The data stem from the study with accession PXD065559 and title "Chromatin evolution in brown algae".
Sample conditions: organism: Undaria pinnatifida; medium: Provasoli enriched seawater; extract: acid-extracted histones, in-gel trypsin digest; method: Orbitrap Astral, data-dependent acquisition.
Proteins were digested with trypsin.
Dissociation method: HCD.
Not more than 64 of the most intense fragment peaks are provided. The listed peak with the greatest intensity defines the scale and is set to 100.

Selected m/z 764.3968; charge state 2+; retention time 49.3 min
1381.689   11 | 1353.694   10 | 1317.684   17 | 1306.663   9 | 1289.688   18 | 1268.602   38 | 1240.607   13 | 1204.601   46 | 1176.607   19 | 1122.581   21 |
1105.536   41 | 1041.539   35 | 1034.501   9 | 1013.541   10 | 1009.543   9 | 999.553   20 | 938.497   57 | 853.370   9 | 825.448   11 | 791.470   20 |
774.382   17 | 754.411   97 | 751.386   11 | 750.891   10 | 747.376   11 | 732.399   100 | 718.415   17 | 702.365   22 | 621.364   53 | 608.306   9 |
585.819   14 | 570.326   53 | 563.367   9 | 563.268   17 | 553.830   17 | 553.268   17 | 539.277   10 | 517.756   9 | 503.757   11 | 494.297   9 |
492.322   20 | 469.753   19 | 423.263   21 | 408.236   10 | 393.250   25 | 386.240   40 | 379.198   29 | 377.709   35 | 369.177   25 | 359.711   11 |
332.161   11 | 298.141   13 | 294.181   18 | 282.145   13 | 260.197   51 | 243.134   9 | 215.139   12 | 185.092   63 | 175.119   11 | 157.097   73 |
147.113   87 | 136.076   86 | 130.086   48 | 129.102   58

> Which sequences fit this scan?
LEDM(ox)RIPYAYLK
Reliability: confident, 99%
Also possible: none

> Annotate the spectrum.
y1 at 147.11, y2 at 260.20, y3 at 423.26, y4 at 494.30, y6 at 754.41, y6++ at 377.71, y9++ at 585.82, b2 at 243.13, b6 at 774.38, b8 at 1034.50, b8++ at 517.76, b9 at 1105.54, b9++ at 553.27, b10 at 1268.60, b11 at 1381.69, y1-H2O at 129.10, y1-NH3 at 130.09, b9-CH4SO at 1041.54, b10-CH4SO at 1204.60, b11-CH4SO at 1317.68, a2 at 215.14, a10 at 1240.61, a11 at 1353.69, precursor-CH4SO++ at 732.40, int. PYA at 332.16, int. PYAYL at 608.31, Y immonium at 136.08

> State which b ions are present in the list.
b2, b6, b8, b9, b10 and b11.